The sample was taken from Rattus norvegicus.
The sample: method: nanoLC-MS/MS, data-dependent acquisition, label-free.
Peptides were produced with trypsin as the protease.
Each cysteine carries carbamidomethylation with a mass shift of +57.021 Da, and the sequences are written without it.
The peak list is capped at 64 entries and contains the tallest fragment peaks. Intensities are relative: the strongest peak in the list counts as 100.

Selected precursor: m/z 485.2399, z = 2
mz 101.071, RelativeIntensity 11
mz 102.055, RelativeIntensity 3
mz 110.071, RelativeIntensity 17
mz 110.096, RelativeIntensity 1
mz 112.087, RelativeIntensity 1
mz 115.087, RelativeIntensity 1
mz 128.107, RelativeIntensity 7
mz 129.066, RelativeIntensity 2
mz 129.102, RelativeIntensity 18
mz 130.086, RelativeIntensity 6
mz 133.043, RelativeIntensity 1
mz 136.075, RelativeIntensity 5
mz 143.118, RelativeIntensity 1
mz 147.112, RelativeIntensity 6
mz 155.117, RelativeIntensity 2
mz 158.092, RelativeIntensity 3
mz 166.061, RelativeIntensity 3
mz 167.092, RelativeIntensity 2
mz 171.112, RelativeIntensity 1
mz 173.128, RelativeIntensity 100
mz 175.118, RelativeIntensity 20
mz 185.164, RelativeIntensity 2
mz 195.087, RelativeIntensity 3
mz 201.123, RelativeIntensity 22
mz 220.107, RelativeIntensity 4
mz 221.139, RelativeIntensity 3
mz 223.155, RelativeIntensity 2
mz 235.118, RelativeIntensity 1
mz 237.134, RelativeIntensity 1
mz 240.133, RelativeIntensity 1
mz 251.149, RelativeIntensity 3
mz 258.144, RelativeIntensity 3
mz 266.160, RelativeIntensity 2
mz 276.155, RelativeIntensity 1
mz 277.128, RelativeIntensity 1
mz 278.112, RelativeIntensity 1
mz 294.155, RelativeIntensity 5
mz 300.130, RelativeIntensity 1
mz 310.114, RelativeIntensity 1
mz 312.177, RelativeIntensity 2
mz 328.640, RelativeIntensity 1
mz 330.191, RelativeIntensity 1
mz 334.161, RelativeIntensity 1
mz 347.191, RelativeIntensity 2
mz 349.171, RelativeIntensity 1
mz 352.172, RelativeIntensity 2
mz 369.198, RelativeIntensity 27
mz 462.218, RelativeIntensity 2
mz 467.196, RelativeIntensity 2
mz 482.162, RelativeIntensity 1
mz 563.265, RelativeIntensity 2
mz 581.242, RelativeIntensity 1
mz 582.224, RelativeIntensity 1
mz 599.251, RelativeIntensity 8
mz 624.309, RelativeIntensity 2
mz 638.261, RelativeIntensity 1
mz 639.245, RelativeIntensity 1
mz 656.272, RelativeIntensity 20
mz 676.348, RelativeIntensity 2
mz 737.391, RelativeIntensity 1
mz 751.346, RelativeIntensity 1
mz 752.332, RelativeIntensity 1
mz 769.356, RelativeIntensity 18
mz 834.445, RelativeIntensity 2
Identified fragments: 175.12 = y1 +R, 312.18 = y2 +H, 369.20 = y3 +G, 599.25 = y5 +N[+0.9840]D, 300.13 = y5(2+), 656.27 = y6 +G, 328.64 = y6(2+), 769.36 = y7 +L, 201.12 = b2 +TV, 158.09 = y1-NH3, 352.17 = y3-NH3, 467.20 = y4-NH3, 581.24 = y5-H2O, 582.22 = y5-NH3, 638.26 = y6-H2O, 639.25 = y6-NH3, 751.35 = y7-H2O, 752.33 = y7-NH3, 173.13 = a2, 143.12 = int(LG-CO), 167.09 = int(GH-CO), 171.11 = int(LG), 195.09 = int(GH), 310.11 = int(DGH), 110.07 = immonium H, 112.09 = immonium R-NH3
Best match: TVLGN[+0.9840]DGHR, probable
Modified residues: deamidation on N5
Formula: C39H64N14O15
Error: -2.4 ppm
Share of listed intensity explained: 70%
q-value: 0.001